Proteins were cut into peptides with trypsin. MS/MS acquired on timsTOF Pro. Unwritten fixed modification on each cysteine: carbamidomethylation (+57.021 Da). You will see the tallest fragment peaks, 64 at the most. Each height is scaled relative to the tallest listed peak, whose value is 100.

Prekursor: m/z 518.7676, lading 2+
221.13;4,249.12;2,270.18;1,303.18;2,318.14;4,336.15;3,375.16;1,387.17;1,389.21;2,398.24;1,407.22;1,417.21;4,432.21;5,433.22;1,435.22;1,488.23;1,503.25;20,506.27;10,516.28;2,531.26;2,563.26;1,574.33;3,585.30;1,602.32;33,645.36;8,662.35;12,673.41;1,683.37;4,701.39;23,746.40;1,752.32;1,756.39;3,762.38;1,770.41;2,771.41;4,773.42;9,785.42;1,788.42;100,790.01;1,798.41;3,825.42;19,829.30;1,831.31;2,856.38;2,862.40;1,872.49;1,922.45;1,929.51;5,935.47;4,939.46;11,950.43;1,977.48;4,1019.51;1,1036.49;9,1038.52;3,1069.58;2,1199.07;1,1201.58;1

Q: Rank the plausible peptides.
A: TFSVVAEQR (prob. 99%)

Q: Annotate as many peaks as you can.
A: {"503.25": "y4", "602.32": "y5", "701.39": "y6", "788.42": "y7", "935.47": "y8", "336.15": "b3", "435.22": "b4", "585.30": "y5-17", "683.37": "y6-18", "770.41": "y7-18", "771.41": "y7-17", "318.14": "b3-18", "417.21": "b4-18", "516.28": "b5-18", "221.13": "a2", "407.22": "a4", "270.18": "int. VVA"}